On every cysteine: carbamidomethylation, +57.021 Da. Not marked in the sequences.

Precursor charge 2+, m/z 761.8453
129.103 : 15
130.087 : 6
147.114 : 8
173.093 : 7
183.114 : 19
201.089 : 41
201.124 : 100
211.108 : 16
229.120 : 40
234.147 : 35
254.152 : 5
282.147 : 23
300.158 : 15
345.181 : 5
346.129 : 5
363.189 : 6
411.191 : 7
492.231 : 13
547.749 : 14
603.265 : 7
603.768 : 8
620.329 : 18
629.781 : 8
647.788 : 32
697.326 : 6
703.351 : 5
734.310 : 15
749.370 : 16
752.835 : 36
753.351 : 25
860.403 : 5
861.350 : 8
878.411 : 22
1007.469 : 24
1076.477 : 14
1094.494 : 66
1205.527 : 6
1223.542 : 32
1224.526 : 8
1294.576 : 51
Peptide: EVAESEEEKEESK [confident, 99%]
PTMs: none; Intensity explained: 88%; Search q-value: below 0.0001; Measured neutral mass: 1521.676 Da
Fragment annotation: a2 = 201.12, y9 = 1094.49, y11 = 1294.58, int(AE) = 201.09, b2 = 229.12, p-H2O++ = 752.84, y2 = 234.15, y10 = 1223.54, y11++ = 647.79, y8 = 1007.47, b3-H2O = 282.15, y7 = 878.41, y5 = 620.33, b2-H2O = 211.11, y6 = 749.37, b3 = 300.16, y1-H2O = 129.10, y9++ = 547.75, y9-H2O = 1076.48, y4 = 492.23, y1 = 147.11, y10-H2O++ M+1 = 603.77, int(AE-CO) = 173.09, b4-H2O = 411.19, y10-H2O++ = 603.27, y1-NH3 = 130.09, y3 = 363.19, y10-H2O = 1205.53, y12++ = 697.33, y3-H2O = 345.18, y7-H2O = 860.40, int(ESE) = 346.13

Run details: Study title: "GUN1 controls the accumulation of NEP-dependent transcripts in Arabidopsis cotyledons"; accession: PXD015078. Sample source (organism): Arabidopsis thaliana. Sample conditions: strain: Col-0; genotype: wild type; material: seedlings (cotyledons); treatment: lincomycin; time: 6 days after sowing; extract: soluble protein fraction. The proteins were cleaved with trypsin. Source instrument: Q Exactive.